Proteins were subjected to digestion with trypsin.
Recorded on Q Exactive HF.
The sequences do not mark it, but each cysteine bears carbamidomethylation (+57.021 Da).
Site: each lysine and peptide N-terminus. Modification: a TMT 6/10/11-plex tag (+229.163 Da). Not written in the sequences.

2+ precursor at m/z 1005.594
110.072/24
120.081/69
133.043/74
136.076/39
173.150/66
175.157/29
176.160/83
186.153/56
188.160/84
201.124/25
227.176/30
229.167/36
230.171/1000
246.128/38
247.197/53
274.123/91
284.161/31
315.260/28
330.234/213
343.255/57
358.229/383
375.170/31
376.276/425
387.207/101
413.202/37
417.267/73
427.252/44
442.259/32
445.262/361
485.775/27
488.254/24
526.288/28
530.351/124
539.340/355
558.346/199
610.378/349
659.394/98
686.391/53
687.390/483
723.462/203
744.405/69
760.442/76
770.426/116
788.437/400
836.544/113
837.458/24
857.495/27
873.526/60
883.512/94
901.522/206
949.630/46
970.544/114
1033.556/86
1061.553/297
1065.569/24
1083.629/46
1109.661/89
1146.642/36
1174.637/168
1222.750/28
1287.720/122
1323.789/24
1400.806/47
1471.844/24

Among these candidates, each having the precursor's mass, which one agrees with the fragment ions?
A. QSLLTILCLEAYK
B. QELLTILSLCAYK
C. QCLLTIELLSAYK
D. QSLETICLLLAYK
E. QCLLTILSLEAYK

Final answer: D, QSLETICLLLAYK.

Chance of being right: 99%
Ion assignments: 133.04: imm(C(cam)), 136.08: imm(Y), 201.12: internal SL, 227.18: internal LL, 230.17: tag ion, 246.13: internal IC-28, 274.12: internal IC, 330.23: a1, 358.23: b1, 375.17: internal TIC, 376.28: y1, 387.21: internal ICL, 417.27: a2, 427.25: b2-18, 445.26: b2, 488.25: internal TICL, 530.35: a3, 539.34: y2, 558.35: b3, 610.38: y3, 659.39: a4, 687.39: b4, 723.46: y4, 760.44: a5, 770.43: b5-18, 788.44: b5, 836.54: y5, 873.53: a6, 883.51: b6-18, 901.52: b6, 949.63: y6, 1033.56: a7, 1061.55: b7, 1109.66: y7, 1146.64: a8, 1174.64: b8, 1222.75: y8, 1287.72: b9, 1323.79: y9, 1400.81: b10, 1471.84: b11